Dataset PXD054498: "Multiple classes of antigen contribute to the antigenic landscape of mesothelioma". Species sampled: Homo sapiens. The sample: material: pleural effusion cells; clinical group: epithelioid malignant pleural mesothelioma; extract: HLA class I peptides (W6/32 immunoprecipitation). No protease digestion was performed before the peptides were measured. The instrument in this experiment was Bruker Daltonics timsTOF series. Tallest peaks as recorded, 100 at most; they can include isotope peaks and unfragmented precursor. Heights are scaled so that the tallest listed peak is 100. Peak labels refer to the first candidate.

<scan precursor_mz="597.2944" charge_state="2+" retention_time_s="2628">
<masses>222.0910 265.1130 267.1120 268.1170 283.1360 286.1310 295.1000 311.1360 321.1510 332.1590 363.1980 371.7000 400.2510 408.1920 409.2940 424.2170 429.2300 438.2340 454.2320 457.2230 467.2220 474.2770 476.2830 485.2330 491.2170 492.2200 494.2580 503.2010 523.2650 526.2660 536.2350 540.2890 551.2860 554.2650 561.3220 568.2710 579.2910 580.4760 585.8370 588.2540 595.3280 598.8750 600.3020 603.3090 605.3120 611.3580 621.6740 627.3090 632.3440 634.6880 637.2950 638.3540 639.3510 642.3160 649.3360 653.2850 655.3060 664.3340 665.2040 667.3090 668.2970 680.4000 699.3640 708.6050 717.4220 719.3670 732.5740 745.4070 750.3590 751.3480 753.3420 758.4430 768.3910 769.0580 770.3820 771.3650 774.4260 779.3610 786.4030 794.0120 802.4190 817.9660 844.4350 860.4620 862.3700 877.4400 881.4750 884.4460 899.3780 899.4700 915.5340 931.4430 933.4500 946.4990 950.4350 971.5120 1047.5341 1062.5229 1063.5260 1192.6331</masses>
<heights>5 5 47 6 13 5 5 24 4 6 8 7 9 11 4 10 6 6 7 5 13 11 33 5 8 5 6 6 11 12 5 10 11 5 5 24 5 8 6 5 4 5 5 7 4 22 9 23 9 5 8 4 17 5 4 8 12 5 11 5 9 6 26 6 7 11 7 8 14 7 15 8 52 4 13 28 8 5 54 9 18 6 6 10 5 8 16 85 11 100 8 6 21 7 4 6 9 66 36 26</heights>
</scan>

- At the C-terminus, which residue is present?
  Leucine or isoleucine, written L/I.

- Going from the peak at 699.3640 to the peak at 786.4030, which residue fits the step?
  It works out to 87.0390, which fits serine (S) (residue mass 87.0320).

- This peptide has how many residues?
  Length: 9 residues.

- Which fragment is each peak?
  899.4700 -> y7, 1062.5229 -> b8, 786.4030 -> y6, 768.3910 -> y6-H2O, 267.1120 -> a2, 1063.5260 -> b8+i, 476.2830 -> internal LSKF, 699.3640 -> y5, 568.2710 -> internal KFYE, 933.4500 -> b7, 881.4750 -> y7-H2O, 753.3420 -> b6-NH3, 770.3820 -> b6, 467.2220 -> b7^2, 526.2660 -> internal SKFY, 523.2650 -> y8-NH3^2, 408.1920 -> b3, 424.2170 -> y3, 363.1980 -> internal SKF, 268.1170 -> a2+i, 295.1000 -> b2, 605.3120 -> b5-H2O

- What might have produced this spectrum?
  MYLSKFYEL (0.99)
Probably co-isolated: FYLEGGFSKF/2 at m/z 597.79, with 311.1360 -> b2, 642.3160 -> y6, 667.3090 -> b6, 771.3650 -> y7, 884.4460 -> y8